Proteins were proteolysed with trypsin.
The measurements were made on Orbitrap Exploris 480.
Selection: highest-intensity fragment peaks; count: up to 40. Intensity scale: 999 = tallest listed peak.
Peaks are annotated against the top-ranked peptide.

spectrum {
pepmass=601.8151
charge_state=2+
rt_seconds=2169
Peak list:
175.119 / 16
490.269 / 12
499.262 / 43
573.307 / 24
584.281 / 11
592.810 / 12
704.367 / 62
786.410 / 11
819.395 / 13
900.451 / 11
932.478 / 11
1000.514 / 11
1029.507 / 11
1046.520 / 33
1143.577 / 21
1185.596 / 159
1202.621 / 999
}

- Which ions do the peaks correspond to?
  175.119 = y1 +R, 704.367 = y7, 819.395 = y8 +D, 932.478 = y9 +I, 1046.520 = y10 +N, 499.262 = b4, 786.410 = b7 +SLS, 900.451 = b9 +GG, 592.810 = prec-H2O^2+, 1202.621 = prec

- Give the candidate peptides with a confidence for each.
  RNIDSLSGGQR 99%